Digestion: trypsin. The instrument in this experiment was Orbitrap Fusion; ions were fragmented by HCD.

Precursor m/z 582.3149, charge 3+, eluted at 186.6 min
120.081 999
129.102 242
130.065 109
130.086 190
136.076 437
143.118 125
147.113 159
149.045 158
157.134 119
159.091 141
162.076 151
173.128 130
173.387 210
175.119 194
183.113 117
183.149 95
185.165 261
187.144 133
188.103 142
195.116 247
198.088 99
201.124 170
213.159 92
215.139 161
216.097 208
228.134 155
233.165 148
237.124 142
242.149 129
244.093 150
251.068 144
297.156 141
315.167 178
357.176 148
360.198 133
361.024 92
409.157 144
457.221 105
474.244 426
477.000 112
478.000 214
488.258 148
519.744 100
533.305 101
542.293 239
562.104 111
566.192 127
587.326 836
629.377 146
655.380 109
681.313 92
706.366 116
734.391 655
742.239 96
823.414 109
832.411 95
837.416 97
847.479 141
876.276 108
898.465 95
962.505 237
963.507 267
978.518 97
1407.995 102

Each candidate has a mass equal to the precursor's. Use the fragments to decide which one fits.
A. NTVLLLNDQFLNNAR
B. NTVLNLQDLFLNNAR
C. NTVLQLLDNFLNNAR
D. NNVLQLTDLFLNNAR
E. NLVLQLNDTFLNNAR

B fits best. b and y ion matches: 7 for A, 12 for B, 7 for C, 8 for D and 6 for E.

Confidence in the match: very high
Peak assignments: 120.081 -> immonium F | 173.128 -> int. TV-CO | 175.119 -> y(1) | 183.113 -> int. TV-H2O | 185.165 -> int. VL-CO | 188.103 -> a(2) | 198.088 -> b(2)-H2O | 201.124 -> int. TV | 213.159 -> int. VL | 216.097 -> b(2) | 228.134 -> int. LN | 242.149 -> int. LQ | 244.093 -> int. QD | 297.156 -> b(3)-H2O | 315.167 -> b(3) | 357.176 -> int. LQD | 360.198 -> y(3) | 474.244 -> y(4) | 542.293 -> b(5) | 587.326 -> y(5) | 655.380 -> b(6) | 734.391 -> y(6) | 847.479 -> y(7) | 898.465 -> b(8) | 962.505 -> y(8) | 963.507 -> y(8)+i